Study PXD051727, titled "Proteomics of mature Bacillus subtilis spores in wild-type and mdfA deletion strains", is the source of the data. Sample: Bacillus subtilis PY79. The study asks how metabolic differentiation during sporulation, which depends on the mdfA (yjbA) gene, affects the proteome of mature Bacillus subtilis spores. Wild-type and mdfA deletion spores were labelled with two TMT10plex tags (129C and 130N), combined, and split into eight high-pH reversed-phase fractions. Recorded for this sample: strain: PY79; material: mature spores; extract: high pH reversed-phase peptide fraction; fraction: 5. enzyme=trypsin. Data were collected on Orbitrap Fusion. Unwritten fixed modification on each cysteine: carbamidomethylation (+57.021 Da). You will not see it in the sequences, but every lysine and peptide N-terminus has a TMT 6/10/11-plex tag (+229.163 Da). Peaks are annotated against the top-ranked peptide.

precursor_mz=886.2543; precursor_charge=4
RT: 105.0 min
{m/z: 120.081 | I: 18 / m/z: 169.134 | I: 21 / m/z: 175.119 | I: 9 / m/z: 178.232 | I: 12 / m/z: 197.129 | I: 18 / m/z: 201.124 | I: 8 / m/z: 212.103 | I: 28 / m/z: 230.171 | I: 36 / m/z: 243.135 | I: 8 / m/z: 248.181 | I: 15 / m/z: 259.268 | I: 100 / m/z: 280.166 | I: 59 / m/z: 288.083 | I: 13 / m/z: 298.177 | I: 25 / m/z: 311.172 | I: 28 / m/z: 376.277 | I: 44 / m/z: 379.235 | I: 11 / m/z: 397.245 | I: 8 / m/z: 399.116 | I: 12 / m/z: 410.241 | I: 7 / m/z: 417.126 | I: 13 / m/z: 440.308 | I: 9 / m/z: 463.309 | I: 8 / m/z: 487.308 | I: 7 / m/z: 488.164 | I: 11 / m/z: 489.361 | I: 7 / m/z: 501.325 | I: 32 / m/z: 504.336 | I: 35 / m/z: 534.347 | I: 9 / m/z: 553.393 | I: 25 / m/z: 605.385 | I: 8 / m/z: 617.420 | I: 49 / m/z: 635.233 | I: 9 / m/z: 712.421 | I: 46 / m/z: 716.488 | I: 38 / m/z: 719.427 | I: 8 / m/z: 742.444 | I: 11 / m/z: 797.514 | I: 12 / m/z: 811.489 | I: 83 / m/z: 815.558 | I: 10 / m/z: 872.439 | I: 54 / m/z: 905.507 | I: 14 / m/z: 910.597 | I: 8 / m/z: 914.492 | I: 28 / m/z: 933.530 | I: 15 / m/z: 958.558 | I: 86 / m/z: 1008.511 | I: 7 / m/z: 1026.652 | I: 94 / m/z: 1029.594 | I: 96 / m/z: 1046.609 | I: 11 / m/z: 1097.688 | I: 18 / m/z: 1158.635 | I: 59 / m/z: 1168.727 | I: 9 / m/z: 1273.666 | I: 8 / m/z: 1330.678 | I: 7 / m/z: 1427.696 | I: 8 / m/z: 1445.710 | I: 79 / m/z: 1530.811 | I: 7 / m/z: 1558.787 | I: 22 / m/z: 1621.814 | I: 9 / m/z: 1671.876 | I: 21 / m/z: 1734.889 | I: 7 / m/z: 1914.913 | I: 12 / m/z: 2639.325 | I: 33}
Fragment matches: 120.081 [imm F]; 230.171 [whole tag]; 280.166 [PVT-18 internal]; 298.177 [PVT internal]; 311.172 [PNV internal]; 376.277 [y1]; 397.245 [PVTV internal]; 410.241 [PNVV internal]; 487.308 [y2-17]; 504.336 [y2]; 617.420 [y3]; 712.421 [b5-64]; 716.488 [y4]; 811.489 [b6-64]; 815.558 [y5]; 958.558 [b7-64]; 1026.652 [y7]; 1029.594 [b8-64]; 1097.688 [y8]; 1158.635 [b9-64]; 1168.727 [y9]; 1621.814 [b13]; 1734.889 [b14]
Peptide matches:
  IGM[+15.9949]TQVFAENGDLIPVTVIEAAPNVVLQK at M+1 [fairly confident]
Modified residues: oxidation on M3; Molecular formula: C154[13C]8H268N36[15N]2O47S; Theoretical neutral mass: 3539.9679 Da; Matched intensity: 54%; Cleavages seen: 10 of 28; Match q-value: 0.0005; Taxon: Bacillus subtilis; Precursor neutral mass: 3540.988 Da (M+1 peak)